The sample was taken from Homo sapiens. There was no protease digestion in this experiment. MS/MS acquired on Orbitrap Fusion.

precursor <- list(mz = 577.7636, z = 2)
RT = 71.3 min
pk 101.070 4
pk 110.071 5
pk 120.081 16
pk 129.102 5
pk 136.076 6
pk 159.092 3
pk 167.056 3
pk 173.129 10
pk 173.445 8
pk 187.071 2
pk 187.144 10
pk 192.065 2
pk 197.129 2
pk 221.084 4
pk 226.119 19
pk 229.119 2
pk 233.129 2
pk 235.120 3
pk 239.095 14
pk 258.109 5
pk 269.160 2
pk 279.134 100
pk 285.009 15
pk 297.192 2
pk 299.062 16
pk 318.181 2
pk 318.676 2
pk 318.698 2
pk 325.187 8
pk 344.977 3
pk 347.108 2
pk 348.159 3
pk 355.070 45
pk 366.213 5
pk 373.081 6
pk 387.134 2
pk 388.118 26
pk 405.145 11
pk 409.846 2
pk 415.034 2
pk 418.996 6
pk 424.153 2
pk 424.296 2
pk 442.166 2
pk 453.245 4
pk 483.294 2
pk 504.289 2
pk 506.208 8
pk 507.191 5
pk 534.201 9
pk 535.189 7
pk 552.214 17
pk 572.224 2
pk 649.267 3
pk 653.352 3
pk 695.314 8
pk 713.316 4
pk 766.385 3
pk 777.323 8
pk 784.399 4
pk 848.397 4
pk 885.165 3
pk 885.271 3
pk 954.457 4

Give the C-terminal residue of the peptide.
Tyrosine, Y.

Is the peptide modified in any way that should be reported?
Affirmative: oxidation on M3.

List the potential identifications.
QEM(+15.99)FPQVPY
Est. probability: 0.99

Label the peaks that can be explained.
279.134 y2
258.109 b2
405.145 b3
552.214 b4
649.267 b5
777.323 b6
387.134 b3-H2O
388.118 b3-NH3
534.201 b4-H2O
535.189 b4-NH3
101.070 a1
197.129 internal-VP
226.119 internal-PQ
325.187 internal-PQV
424.153 internal-EM(+15.99)F
120.081 imm F
136.076 imm Y

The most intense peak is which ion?
The peak at m/z 279.134 is assigned to y2, which represents the last 2 residues (PY), charge 1+.